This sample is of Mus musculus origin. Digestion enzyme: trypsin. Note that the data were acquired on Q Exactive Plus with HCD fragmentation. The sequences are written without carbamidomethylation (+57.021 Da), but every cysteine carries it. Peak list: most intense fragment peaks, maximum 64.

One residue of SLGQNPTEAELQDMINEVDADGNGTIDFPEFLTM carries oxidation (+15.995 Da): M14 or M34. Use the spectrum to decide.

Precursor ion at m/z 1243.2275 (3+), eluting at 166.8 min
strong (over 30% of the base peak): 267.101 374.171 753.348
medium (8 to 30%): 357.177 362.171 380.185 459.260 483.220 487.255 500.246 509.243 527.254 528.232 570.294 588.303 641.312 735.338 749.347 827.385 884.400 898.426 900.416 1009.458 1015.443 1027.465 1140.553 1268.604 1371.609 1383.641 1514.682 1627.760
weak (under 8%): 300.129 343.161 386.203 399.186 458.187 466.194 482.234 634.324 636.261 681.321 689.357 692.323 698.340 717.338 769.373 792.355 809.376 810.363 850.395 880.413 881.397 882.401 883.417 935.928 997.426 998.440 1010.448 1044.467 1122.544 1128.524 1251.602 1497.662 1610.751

Site = M34; peptide = SLGQNPTEAELQDMINEVDADGNGTIDFPEFLTM[+15.9949]. Fits M34, not M14: y2 at 267.101, y3 at 380.185 and y6 at 753.348.

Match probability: 0.99
Fragment assignments: y2 267.10, int GQN 300.13, int NEV 343.16, int LQD 357.18, y3-H2O 362.17, int FPE 374.17, y3 380.19, b4 386.20, int PTEA 399.19, int NEVD 458.19, b5-H2O 482.23, b5-NH3 483.22, int PEFL 487.26, b5 500.25, y4-H2O 509.24, y4 527.25, int PTEAE 528.23, int PEFLT 588.30, int PTEAEL 641.31, b7-NH3 681.32, b7 698.34, y6-H2O 735.34, y6 753.35, b8-H2O 809.38, b8-NH3 810.36, b8 827.39, b9-H2O 880.41, b9-NH3 881.40, y7-H2O 882.40, b9 898.43, y7 900.42, y8-H2O 997.43, b10-H2O 1009.46, b10-NH3 1010.45, y8 1015.44, b10 1027.47, b11-H2O 1122.54, y9 1128.52, b11 1140.55, b12 1268.60, b13 1383.64, b14-NH3 1497.66, b14 1514.68, b15-NH3 1610.75, b15 1627.76